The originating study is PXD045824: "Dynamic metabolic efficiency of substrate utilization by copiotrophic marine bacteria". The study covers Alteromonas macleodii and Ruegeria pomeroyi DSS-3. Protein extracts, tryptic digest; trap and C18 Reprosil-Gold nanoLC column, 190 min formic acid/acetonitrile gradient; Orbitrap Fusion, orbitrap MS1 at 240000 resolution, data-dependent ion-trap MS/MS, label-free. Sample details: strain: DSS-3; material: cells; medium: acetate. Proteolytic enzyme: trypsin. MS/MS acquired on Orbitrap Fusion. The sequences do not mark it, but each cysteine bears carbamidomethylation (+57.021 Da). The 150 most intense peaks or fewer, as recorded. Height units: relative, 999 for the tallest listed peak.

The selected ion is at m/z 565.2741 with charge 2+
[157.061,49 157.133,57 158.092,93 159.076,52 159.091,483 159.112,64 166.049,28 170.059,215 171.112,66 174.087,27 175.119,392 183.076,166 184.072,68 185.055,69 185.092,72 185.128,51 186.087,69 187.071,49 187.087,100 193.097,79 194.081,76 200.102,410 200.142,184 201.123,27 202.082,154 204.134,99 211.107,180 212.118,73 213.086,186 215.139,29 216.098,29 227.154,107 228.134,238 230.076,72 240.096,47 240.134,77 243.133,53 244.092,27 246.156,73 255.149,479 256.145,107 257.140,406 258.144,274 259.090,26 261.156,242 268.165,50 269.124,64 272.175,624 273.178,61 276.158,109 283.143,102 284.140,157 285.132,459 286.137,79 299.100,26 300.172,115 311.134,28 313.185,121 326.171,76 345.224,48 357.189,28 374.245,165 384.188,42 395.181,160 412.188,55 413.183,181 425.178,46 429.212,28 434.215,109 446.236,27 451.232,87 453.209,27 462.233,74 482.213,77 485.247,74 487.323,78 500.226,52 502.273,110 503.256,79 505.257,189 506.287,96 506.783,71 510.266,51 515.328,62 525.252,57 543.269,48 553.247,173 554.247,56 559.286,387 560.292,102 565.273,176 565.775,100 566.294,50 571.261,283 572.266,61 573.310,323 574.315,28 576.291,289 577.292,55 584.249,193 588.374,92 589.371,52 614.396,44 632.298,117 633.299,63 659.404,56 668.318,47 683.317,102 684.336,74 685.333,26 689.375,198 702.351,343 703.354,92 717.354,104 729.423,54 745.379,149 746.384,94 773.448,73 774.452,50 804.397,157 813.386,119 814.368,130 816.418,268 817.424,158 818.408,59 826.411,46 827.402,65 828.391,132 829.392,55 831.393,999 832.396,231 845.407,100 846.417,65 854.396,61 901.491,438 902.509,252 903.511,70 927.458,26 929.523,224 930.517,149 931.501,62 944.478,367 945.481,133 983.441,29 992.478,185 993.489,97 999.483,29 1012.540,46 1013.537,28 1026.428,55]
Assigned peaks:
- y2, 276.16
- y3, 462.23
- y4, 559.29
- y6, 717.35
- y7, 845.41
- y8, 992.48
- b2, 285.13
- b4, 500.23
- b5, 571.26
- b6, 668.32
- b7, 854.40
- b8, 983.44
- y2-18, 258.14
- y7-18, 827.40
- y7-17, 828.39
- b3-18, 395.18
- b4-18, 482.21
- b5-18, 553.25
- a2, 257.14
- a5, 543.27
- precursor^2, 565.27
- QSAP internal, 384.19
- PWE internal, 413.18
- W immonium, 159.09
- b2 M+1, 286.14
- b5-18 M+1, 554.25
- y4 M+1, 560.29
- precursor^2 M+1, 565.78
- b5 M+1, 572.27
- y7-17 M+1, 829.39
- y7 M+1, 846.42
- y8 M+1, 993.49
Rank 1: HFQSAPWEK [almost certain]
Modified residues: none
Elemental formula: C53H72N14O14
Calculated mass: 1128.5352 Da
Precursor mass error: -1.4 ppm
Share of listed intensity explained: 25%
Cleavages seen: 8 of 8
Order taken from the database: none
Probable co-eluting peptide: NDPDLAAGMAR [z=2] - y1 175.12, b2 230.08, y2 246.16, y4 434.22, y5 505.26, y6 576.29, y7 689.38, y8 804.40